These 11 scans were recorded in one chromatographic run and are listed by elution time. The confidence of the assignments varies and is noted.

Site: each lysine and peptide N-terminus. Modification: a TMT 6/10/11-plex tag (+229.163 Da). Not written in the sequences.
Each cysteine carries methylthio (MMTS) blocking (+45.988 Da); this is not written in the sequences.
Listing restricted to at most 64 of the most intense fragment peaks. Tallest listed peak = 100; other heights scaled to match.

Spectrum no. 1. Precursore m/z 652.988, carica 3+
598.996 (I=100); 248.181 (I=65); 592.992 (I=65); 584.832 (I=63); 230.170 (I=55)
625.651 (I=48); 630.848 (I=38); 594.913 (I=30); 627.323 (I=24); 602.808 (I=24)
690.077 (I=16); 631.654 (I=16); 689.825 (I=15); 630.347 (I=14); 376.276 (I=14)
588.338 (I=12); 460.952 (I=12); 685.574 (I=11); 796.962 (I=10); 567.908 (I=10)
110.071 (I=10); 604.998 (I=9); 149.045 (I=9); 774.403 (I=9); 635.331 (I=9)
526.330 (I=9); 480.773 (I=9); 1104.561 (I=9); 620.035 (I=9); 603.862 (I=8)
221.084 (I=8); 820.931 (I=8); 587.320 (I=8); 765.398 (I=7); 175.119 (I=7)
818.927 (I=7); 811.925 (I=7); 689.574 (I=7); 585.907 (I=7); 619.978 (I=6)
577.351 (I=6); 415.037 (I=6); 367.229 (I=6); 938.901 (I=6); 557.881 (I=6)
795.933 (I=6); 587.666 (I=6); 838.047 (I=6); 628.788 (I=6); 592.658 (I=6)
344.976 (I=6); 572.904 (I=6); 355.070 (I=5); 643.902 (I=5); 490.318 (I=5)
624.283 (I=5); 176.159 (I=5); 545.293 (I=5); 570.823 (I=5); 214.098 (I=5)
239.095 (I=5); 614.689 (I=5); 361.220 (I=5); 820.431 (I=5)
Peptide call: not identified

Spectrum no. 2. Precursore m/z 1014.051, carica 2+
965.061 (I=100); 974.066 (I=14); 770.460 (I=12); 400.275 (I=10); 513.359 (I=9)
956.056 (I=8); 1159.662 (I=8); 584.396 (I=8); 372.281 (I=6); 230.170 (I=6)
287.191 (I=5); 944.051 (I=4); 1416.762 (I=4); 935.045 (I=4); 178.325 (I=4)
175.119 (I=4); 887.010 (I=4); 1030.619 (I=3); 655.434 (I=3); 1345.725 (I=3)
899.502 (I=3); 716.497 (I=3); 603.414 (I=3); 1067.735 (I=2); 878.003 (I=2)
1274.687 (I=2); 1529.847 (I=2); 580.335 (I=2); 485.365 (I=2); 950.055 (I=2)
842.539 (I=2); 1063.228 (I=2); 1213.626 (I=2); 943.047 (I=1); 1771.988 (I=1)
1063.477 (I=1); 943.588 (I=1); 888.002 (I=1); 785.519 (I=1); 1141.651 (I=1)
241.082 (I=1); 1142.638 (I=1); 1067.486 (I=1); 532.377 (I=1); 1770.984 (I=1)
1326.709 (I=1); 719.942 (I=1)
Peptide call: GILAADESTGS[Phospho]IAKR (confidence 98%)
Chemical formula: C78[13C]8H150N21[15N]2O30P | Monoisotopic mass: 2026.0866 Da | Explained intensity: 79%
Annotated peaks: y1 = 175.119; cleaved tag = 230.170; b1 = 287.191; a2 = 372.281; b2 = 400.275; a3 = 485.365; b3 = 513.359; y2 = 532.377; y9-98^2+ = 580.335; b4 = 584.396; y3 = 603.414; b5 = 655.434; y4 = 716.497; b6 = 770.460; y5-98 = 785.519; y6-98 = 842.539; b14-98^2+ = 878.003; b7 = 899.502; y7-98 = 943.588; parent-98^2+ = 965.061; y8-98 = 1030.619; y9-98 = 1159.662; b11-98 = 1213.626; y10-98 = 1274.687; b12-98 = 1326.709; y11-98 = 1345.725; y12-98 = 1416.762; y13-98 = 1529.847

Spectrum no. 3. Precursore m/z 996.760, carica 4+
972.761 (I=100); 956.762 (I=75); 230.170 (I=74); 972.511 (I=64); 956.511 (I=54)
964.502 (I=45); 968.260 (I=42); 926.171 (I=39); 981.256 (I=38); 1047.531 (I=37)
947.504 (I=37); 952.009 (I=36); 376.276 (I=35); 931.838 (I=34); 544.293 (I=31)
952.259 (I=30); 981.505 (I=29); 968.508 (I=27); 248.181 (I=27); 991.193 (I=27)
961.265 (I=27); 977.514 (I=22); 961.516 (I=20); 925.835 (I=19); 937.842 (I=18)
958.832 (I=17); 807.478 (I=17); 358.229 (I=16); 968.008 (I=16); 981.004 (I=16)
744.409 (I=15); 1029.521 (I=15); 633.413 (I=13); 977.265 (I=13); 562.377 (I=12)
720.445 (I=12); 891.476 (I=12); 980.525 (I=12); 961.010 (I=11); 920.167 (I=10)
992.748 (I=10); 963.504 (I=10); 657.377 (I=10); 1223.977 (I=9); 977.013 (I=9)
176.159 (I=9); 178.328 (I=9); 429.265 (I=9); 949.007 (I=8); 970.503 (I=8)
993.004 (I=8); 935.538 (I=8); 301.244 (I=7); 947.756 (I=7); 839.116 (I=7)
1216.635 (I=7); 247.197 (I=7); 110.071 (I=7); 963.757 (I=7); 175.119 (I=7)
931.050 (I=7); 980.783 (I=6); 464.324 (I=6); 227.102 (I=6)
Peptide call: QADLSFSS[Phospho]PVEM[Oxidation]KNEKSEEEQSSASVK (confidence 60%); or QADLSFS[Phospho]SPVEM[Oxidation]KNEKSEEEQSSASVK (confidence 35%)
Too few site-determining ions to place the modification firmly.
Protein's organism: Mus musculus
Annotated peaks (first sequence): cleaved tag = 230.170; b1 = 358.229; y1 = 376.276; b2 = 429.265; b3 = 544.293; y3 = 562.377; y4 = 633.413; b4 = 657.377; y5 = 720.445; b5 = 744.409; y6 = 807.478; b6 = 891.476; y7 = 935.538; b8-98 = 1047.531

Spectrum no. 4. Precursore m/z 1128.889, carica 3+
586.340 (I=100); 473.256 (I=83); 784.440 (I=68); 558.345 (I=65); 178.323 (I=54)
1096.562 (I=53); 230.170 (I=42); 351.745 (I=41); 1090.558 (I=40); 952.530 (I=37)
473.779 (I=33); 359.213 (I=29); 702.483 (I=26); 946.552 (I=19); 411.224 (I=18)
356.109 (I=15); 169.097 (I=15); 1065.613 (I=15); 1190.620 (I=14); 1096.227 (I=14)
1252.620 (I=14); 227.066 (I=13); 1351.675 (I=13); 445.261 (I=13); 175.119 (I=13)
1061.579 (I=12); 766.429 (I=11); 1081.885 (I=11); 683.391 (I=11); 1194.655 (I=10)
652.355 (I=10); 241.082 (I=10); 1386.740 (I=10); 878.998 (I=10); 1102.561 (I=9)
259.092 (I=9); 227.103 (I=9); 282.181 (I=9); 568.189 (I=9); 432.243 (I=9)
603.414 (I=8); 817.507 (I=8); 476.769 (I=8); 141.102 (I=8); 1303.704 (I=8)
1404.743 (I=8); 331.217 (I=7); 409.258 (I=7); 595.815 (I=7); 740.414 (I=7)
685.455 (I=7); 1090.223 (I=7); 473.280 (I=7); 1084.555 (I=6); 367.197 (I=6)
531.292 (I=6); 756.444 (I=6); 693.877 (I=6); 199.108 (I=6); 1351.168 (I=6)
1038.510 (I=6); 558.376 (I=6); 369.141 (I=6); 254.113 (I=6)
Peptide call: ENIPTPALESTESSNTT[Phospho]IEDEDVKAR (confidence 30%); or ENIPTPALES[Phospho]TESSNTTIEDEDVKAR (confidence 15%); or ENIPTPALESTES[Phospho]SNTTIEDEDVKAR (confidence 15%); or ENIPTPALESTESS[Phospho]NTTIEDEDVKAR (confidence 15%)
Too few site-determining ions to place the modification firmly.
Annotated peaks (first sequence): internal PA-28 = 141.102; internal PA = 169.097; y1 = 175.119; internal PT = 199.108; cleaved tag = 230.170; internal PAL = 282.181; a1 = 331.217; y4^2+ = 351.745; b1 = 359.213; internal PTPA = 367.197; y5^2+ = 409.258; internal PALE = 411.224; a2 = 445.261; b2 = 473.256; y6^2+ = 473.779; y7^2+ = 531.292; a3 = 558.345; b3 = 586.340; y8^2+ = 595.815; y3 = 603.414; y9^2+ = 652.355; b4 = 683.391; y4-17 = 685.455; y10-98^2+ = 693.877; y4 = 702.483; a5 = 756.444; b5-18 = 766.429; b5 = 784.440; y5 = 817.507; y6 = 946.552; b7 = 952.530; y7 = 1061.579; b8 = 1065.613; parent-98^3+ = 1096.227; y8 = 1190.620; b9 = 1194.655; y9 = 1303.704; y23-98^2+ = 1351.168; y23-98^2+ isotope = 1351.675; y10-98 = 1386.740

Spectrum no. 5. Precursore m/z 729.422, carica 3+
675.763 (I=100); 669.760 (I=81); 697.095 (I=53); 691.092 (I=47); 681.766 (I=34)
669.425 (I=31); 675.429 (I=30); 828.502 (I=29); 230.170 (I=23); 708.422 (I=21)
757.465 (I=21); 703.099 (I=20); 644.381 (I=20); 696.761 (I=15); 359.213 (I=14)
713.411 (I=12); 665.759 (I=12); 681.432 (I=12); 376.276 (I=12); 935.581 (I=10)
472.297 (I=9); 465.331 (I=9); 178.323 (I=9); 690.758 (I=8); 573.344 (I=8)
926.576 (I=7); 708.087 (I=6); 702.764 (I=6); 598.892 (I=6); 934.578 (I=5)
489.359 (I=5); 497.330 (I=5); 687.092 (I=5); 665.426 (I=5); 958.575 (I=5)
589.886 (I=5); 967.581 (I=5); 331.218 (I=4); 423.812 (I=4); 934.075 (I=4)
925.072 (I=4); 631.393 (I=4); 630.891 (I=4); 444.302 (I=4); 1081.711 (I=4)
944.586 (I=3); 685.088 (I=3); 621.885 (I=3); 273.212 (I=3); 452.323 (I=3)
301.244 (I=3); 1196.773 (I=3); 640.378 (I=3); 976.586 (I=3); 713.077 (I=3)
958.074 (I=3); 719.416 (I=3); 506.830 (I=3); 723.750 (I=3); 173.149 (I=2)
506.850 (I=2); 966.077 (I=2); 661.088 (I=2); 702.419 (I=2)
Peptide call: EITALAPS[Phospho]TM[Oxidation]KIK (confidence 65%); or EITALAPST[Phospho]M[Oxidation]KIK (confidence 30%)
Too few site-determining ions to place the modification firmly.
Annotated peaks (first sequence): cleaved tag = 230.170; a1 = 331.218; b1 = 359.213; y1 = 376.276; y3^2+ = 423.812; a2 = 444.302; y4-64^2+ = 465.331; b2 = 472.297; y2 = 489.359; y4^2+ = 497.330; b3 = 573.344; y7-98^2+ = 630.891; y7-98^2+ isotope = 631.393; b4 = 644.381; parent-98^3+ = 696.761; parent-64^3+ = 708.087; parent-17^3+ = 723.750; b5 = 757.465; b6 = 828.502

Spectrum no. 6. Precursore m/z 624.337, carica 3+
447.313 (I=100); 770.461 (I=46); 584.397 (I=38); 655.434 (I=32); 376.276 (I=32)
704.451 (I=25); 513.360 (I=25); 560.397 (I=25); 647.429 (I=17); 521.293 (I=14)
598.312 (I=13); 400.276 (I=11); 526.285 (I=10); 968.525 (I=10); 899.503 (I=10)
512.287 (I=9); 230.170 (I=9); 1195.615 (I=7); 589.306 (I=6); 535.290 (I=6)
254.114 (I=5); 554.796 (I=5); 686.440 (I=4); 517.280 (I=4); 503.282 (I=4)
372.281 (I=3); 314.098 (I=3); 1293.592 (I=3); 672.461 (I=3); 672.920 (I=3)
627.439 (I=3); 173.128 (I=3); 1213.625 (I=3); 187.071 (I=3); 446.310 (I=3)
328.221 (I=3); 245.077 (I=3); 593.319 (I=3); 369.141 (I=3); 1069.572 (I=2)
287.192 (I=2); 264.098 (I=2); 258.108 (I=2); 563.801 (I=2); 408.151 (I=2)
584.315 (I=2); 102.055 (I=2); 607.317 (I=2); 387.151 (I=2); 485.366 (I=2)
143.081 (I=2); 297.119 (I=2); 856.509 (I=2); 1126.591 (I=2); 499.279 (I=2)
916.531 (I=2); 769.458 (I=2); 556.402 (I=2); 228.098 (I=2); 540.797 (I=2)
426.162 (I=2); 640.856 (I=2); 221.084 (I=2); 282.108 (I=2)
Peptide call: GILAADES[Phospho]TGSIAK (confidence 95%); or GILAADEST[Phospho]GSIAK (confidence 5%)
Too few site-determining ions to place the modification firmly.
Chemical formula: C72[13C]8H138N17[15N]2O29P | Monoisotopic mass: 1869.9855 Da | Explained intensity: 75%
Annotated peaks (first sequence): E immonium = 102.055; internal AA = 143.081; internal AD = 187.071; cleaved tag = 230.170; internal DE = 245.077; internal AAD = 258.108; b1 = 287.192; a2 = 372.281; y1 = 376.276; internal AADE = 387.151; b2 = 400.276; y2 = 447.313; a3 = 485.366; b3 = 513.360; a4 = 556.402; y3 = 560.397; b4 = 584.397; a5 = 627.439; y4 = 647.429; b5 = 655.434; y5-18 = 686.440; y5 = 704.451; b6 = 770.461; b7 = 899.503; b8-98 = 968.525; b9-98 = 1069.572; b10-98 = 1126.591; b11-98 = 1213.625; b11-18 = 1293.592

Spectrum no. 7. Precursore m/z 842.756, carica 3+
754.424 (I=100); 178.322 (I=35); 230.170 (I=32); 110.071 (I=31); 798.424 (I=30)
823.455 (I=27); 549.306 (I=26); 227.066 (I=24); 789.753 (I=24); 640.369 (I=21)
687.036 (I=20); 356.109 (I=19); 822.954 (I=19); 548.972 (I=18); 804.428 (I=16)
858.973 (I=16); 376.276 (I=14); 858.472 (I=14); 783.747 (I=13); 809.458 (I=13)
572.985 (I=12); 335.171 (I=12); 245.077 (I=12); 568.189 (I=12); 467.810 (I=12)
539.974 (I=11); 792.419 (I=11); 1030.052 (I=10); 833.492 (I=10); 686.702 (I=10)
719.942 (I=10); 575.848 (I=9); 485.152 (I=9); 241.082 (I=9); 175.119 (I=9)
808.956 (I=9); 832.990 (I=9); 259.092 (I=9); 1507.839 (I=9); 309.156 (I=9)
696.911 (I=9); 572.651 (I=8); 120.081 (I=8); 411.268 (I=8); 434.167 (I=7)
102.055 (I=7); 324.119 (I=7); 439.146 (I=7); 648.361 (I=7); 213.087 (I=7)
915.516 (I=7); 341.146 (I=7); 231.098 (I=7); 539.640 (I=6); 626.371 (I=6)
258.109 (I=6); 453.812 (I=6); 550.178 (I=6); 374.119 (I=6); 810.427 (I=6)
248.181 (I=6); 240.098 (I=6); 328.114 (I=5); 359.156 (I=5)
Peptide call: YKAISEELDHALNDMTSM (confidence 90%)
Chemical formula: C103[13C]8H178N24[15N]2O36S2 | Monoisotopic mass: 2525.2548 Da | Explained intensity: 36% | Protein's organism: Mus musculus
Annotated peaks: E immonium = 102.055; H immonium = 110.071; cleaved tag = 230.170; b3^2+ = 411.268; b4^2+ = 467.810; b6^2+ = 575.848; b7^2+ = 640.369; b8^2+ = 696.911; b9^2+ = 754.424; b10^2+ = 822.954; b10^2+ isotope = 823.455; b11^2+ = 858.472; b11^2+ isotope = 858.973; b9 = 1507.839

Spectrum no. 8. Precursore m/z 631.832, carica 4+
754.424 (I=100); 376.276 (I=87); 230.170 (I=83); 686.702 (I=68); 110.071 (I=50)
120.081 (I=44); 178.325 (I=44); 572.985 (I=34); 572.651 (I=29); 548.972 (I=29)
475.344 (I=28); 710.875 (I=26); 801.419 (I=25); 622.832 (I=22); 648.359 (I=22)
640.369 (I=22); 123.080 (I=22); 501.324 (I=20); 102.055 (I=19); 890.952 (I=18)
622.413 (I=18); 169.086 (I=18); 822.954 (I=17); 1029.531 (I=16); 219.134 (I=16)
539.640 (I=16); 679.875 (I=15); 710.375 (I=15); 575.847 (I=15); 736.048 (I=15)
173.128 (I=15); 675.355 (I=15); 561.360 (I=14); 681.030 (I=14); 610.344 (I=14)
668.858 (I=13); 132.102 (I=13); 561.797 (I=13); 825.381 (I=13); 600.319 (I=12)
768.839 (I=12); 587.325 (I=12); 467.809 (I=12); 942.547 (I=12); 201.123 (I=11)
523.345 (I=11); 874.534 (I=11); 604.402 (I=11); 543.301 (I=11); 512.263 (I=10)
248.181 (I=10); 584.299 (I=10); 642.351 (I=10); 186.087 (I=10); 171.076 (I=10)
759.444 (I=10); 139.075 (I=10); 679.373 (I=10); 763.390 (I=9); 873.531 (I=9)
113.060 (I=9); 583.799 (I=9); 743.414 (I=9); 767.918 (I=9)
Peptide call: YKAISEELDHALNDM[Oxidation]TSI (confidence 99%)
Chemical formula: C104[13C]8H180N24[15N]2O37S | Monoisotopic mass: 2523.2933 Da | Explained intensity: 42% | Protein's organism: Mus musculus
Annotated peaks: E immonium = 102.055; H immonium = 110.071; y1 = 132.102; y2-18 = 201.123; y2 = 219.134; cleaved tag = 230.170; b4^2+ = 467.809; b10^3+ = 548.972; b11^3+ = 572.651; b11^3+ isotope = 572.985; b6^2+ = 575.847; b12^3+ = 610.344; b7^2+ = 640.369; b13^3+ = 648.359; b14^3+ = 686.702; b9^2+ = 754.424; b10^2+ = 822.954

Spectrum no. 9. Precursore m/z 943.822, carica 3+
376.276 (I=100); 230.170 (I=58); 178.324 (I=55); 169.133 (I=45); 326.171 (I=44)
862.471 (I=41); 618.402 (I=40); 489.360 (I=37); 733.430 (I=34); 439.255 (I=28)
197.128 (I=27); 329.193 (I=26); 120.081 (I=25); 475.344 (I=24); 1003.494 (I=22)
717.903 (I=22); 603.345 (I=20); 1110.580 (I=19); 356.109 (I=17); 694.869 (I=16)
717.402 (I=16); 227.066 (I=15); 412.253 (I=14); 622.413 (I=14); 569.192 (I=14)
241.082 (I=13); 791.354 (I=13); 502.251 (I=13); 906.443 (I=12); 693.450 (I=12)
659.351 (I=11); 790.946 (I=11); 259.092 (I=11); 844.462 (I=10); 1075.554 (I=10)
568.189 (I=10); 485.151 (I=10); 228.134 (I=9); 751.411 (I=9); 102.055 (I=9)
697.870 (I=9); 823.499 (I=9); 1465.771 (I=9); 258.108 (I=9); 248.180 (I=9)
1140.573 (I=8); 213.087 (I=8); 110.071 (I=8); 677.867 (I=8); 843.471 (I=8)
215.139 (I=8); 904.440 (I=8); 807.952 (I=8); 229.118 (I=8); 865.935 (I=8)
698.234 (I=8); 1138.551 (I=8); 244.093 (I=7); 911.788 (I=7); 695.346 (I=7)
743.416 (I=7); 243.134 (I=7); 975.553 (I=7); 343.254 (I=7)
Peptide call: LM[Oxidation]NESLM[Oxidation]LVTALNPHIGY[Phospho]DK (confidence 30%)
Annotated peaks: E immonium = 102.055; H immonium = 110.071; cleaved tag = 230.170; b1 = 343.254; y1 = 376.276; y4 = 791.354; y5 = 904.440; y7 = 1138.551

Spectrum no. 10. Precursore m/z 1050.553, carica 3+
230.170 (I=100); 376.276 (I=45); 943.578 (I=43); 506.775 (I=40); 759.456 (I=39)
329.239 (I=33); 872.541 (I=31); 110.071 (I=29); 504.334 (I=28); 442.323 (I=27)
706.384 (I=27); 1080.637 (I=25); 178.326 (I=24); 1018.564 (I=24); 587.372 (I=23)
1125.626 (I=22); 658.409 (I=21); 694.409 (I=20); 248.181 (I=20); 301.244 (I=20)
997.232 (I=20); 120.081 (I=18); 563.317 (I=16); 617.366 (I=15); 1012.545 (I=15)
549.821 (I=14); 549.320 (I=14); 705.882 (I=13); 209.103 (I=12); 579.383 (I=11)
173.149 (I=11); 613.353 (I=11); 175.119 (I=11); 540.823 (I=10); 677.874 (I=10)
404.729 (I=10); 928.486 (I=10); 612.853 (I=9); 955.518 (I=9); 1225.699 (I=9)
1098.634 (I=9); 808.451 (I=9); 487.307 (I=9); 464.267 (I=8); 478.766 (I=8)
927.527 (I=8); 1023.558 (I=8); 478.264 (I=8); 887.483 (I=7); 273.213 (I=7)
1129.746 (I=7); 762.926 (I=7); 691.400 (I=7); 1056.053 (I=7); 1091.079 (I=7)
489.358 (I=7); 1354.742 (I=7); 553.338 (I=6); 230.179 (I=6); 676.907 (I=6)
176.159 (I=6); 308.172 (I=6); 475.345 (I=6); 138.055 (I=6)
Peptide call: VIHDNFGIVEGLM[Oxidation]TTVHAITAT[Phospho]QK (confidence 98%)
Chemical formula: C131[13C]8H228N33[15N]2O43PS | Monoisotopic mass: 3148.6398 Da | Explained intensity: 70%
Annotated peaks: H immonium = 110.071; F immonium = 120.081; internal HA = 209.103; cleaved tag = 230.170; a1 = 301.244; internal VHA = 308.172; b1 = 329.239; y1 = 376.276; b5^2+ = 404.729; b2 = 442.323; b6^2+ = 478.264; b6^2+ isotope = 478.766; y2-17 = 487.307; y2 = 504.334; b7^2+ = 506.775; y8-98^2+ = 540.823; b8^2+ = 563.317; b3 = 579.383; y3-98 = 587.372; b9^2+ = 612.853; b9^2+ isotope = 613.353; y4-98 = 658.409; y11-98^2+ = 691.400; b4 = 694.409; b11^2+ = 705.882; y5-98 = 759.456; b5 = 808.451; y6-98 = 872.541; a6 = 927.527; b15-17^2+ = 928.486; y7-98 = 943.578; b6 = 955.518; b7 = 1012.545; y8-98 = 1080.637; b8 = 1125.626

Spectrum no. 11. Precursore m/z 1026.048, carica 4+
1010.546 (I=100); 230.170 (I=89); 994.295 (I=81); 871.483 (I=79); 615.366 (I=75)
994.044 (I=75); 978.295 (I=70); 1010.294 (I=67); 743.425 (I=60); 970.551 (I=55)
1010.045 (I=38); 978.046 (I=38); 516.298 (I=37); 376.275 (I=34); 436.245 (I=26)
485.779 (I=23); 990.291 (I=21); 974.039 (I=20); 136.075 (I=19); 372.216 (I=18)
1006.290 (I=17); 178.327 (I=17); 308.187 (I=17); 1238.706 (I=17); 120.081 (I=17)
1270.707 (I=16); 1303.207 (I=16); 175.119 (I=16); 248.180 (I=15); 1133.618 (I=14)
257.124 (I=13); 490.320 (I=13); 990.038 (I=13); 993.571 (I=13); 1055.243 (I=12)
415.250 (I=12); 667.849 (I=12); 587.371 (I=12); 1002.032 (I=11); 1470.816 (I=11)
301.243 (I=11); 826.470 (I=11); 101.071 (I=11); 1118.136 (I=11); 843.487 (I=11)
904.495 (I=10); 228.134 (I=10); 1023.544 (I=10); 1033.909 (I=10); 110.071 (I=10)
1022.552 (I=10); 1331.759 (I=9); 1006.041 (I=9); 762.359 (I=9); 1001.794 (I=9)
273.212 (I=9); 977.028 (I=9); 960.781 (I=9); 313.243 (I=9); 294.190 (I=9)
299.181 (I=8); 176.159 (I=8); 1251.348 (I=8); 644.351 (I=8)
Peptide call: GQTVQQVYNSVGALAKAVY[Phospho]EKMFLWM[Oxidation]VTR (confidence 55%); or GQTVQQVYNSVGALAKAVY[Phospho]EKM[Oxidation]FLWMVTR (confidence 20%); or GQTVQQVYNSVGALAKAVYEKMFLWM[Oxidation]VT[Phospho]R (confidence 10%)
Too few site-determining ions to place the modification firmly.
Protein's organism: Mus musculus
Annotated peaks (first sequence): Q immonium = 101.071; F immonium = 120.081; Y immonium = 136.075; y1 = 175.119; internal VGA = 228.134; cleaved tag = 230.170; b2 = 415.250; b3 = 516.298; a4 = 587.371; b4 = 615.366; y5-64 = 644.351; b5 = 743.425; a6 = 843.487; b6 = 871.483; b7 = 970.551; parent-64^4+ = 1010.045; parent-64^4+ isotope = 1010.294; parent-64^4+ 2nd isotope = 1010.546; b8 = 1133.618

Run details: The sample was prepared from Mus musculus. Conditions of this sample: strain: C57BL/6J; material: quadriceps muscle; extract: TiO2 phosphopeptide enrichment (acetyl-lysine flow-through); sex: male; mixed groups: young, aged, aged + Corylin, pooled reference. Peptides were produced with trypsin as the protease. The instrument in this experiment was Orbitrap Fusion Lumos.